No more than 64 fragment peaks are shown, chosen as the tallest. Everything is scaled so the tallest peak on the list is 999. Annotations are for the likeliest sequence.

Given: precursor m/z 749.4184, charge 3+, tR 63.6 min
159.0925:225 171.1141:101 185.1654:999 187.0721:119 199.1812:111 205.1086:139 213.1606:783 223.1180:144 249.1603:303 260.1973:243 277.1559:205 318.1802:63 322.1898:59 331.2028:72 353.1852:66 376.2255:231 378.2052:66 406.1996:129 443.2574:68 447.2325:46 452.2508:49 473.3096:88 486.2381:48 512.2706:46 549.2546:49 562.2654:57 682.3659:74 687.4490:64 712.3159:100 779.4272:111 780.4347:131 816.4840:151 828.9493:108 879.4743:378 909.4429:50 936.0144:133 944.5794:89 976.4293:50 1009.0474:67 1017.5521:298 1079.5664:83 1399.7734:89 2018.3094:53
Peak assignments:
260.1973 → y2 +LK
473.3096 → y4 +NV
687.4490 → y6 +TI
816.4840 → y7 +E
944.5794 → y8 +K
828.9493 → y14^2+
879.4743 → y15^2+ +T
936.0144 → y16^2+ +L
1017.5521 → y17^2+ +Y
213.1606 → b2 +IV
376.2255 → b3 +Y
1009.0474 → y17-NH3^2+
185.1654 → a2
249.1603 → internal-YL-CO
277.1559 → internal-YL
378.2052 → internal-YLT
Proposed peptide: IVYLTEQNNNLKETINVLK
Probability correct: 99%
Formula: C100H168N26O32 | Monoisotopic mass: 2245.2318 Da | Precursor error: +0.7 ppm | Protein match: Uncharacterized protein (PF3D7_0914100, C0H536) | Order taken from the database: I1-V2, E6-L11, T14-I15, N16-V17, L18-K19

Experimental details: Organism(s): Plasmodium falciparum 3D7. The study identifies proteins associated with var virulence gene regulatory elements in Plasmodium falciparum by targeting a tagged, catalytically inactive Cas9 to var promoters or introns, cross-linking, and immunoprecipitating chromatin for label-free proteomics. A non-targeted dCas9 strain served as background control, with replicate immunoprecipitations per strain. Sample conditions: strain: 3D7. The digest was prepared with trypsin. Fragmentation by HCD; spectra measured on Q Exactive HF-X.